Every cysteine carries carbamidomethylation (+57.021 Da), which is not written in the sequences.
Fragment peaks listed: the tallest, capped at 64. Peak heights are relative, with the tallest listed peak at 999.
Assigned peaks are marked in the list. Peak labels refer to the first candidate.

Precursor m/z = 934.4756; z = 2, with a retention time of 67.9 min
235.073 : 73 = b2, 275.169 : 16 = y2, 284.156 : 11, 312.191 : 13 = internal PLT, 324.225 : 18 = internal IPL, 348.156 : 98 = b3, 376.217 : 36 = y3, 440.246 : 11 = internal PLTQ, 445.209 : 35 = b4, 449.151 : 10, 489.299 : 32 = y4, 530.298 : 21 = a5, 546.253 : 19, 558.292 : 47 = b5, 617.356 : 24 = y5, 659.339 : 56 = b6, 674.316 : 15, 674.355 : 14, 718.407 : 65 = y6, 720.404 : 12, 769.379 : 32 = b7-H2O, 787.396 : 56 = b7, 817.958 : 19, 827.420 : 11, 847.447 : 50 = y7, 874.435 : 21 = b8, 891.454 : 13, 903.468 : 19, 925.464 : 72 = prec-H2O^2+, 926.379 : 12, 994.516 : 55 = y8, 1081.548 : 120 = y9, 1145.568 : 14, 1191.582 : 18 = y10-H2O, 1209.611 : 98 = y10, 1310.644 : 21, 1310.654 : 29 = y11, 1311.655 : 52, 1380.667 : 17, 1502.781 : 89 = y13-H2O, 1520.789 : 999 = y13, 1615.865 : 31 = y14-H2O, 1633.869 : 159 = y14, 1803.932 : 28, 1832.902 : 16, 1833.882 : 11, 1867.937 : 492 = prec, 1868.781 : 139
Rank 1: SM[Oxidation]IPLTQSFETQLTQK
Confidence: 0.99
Runners-up: n/a
Modifications: oxidation on M2
Chemical formula: C81H134N20O28S
Calculated monoisotopic mass: 1866.9397 Da
Cleavages seen: 13 of 15
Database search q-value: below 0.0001
Source protein: Apolipoprotein A-IV (LOC116047179, A0A8C9X325)
Protein positions: 196-211

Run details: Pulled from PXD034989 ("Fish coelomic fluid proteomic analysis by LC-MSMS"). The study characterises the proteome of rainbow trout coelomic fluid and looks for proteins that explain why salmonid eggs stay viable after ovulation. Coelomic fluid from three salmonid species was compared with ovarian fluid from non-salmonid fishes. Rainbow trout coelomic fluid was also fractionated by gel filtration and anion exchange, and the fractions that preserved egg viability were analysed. Enzymatic digestion was performed using trypsin. Instrument: timsTOF Pro.